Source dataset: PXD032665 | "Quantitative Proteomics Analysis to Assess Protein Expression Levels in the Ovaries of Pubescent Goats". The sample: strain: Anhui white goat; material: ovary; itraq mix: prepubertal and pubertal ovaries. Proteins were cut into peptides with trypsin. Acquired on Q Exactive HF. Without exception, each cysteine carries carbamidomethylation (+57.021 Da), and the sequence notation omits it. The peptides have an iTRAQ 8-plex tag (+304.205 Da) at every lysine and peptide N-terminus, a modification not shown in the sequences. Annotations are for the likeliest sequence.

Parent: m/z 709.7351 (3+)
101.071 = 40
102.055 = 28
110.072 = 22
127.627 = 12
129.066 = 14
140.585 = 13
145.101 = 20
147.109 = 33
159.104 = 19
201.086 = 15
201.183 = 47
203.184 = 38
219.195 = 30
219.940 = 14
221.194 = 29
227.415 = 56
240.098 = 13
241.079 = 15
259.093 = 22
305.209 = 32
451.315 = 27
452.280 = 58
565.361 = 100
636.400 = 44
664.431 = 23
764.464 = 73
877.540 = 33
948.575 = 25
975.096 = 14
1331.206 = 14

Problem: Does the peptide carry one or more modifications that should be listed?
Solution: Nope.

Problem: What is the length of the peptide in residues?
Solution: Length: 13 residues.

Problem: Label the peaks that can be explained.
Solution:
* 101.071 = Q immonium
* 102.055 = E immonium
* 201.086 = int(AE)
* 241.079 = int(EE-H2O)
* 259.093 = int(EE)
* 305.209 = cleaved tag
* 451.315 = y1
* 452.280 = b1
* 565.361 = b2
* 636.400 = b3
* 664.431 = y3
* 764.464 = b4
* 877.540 = b5
* 948.575 = b6

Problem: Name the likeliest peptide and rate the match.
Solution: FLAQLAEEQEVNK (prob. 99%)

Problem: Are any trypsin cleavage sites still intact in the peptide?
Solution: Zero missed sites.

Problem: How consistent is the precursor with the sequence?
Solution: The m/z should be 709.7350 in theory, so the error is +0.1 ppm.